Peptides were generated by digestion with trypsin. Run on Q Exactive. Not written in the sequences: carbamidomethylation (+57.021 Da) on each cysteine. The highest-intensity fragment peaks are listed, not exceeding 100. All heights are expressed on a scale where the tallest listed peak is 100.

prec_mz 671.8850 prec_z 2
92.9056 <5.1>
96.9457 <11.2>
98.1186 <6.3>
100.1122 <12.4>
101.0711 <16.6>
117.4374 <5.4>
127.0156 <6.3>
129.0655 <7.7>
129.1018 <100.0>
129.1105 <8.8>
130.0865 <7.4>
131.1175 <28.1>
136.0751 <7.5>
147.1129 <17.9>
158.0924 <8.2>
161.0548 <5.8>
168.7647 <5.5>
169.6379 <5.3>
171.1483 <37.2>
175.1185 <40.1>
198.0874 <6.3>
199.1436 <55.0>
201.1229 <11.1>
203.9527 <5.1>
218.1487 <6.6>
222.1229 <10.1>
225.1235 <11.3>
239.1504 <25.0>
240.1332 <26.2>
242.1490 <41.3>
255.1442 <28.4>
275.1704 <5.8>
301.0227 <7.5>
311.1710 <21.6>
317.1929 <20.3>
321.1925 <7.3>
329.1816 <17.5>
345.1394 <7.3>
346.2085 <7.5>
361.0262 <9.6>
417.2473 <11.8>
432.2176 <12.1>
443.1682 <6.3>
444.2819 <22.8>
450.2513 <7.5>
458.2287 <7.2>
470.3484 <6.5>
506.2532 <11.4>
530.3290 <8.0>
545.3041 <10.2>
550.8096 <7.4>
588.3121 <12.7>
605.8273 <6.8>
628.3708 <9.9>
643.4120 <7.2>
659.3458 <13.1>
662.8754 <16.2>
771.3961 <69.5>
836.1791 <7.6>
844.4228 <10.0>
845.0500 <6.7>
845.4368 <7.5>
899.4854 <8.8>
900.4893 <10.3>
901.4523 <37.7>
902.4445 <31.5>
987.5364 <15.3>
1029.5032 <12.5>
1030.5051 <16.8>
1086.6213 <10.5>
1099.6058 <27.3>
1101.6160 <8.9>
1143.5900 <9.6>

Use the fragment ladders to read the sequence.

Precursor (2+) at m/z 671.8850: neutral mass 1341.755 Da.

y series (read from the C-terminus; start 19.018, water plus a proton):
y1 147.1129: +128.0951 = K
y2 218.1487: +71.0358 = A
y3 275.1704: +57.0217 = G
y4 346.2085: +71.0381 = A
y5 417.2473: +71.0388 = A
y6 530.3290: +113.0817 = L/I
y7 643.4120: +113.0830 = L/I
y? 987.5364: +344.1244 = unidentified residues
y? 1086.6213: +99.0849 = V
End of the y ladder to MH+: 256.14 = perhaps K + Q (order unknown)

That gives <gap 256.14>V<gap 344.1244>LLAAGAK; these steps do not settle the rest. Each L may be isoleucine.

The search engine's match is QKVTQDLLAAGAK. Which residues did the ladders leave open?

Gap 256.14 -> QK (256.154)
Gap 344.1244 -> TQD (344.133)
Calculated mass 1341.762 Da; observed 1341.755 Da.

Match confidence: 0.99
Peak assignments: {"147.1129": "y1", "218.1487": "y2", "275.1704": "y3", "346.2085": "y4", "417.2473": "y5", "530.3290": "y6", "643.4120": "y7", "987.5364": "y10", "1086.6213": "y11", "129.1018": "y1-H2O", "130.0865": "y1-NH3", "201.1229": "y2-NH3", "329.1816": "y4-NH3", "239.1504": "b2-H2O", "240.1332": "b2-NH3", "101.0711": "a1", "662.8754": "parent-H2O++"}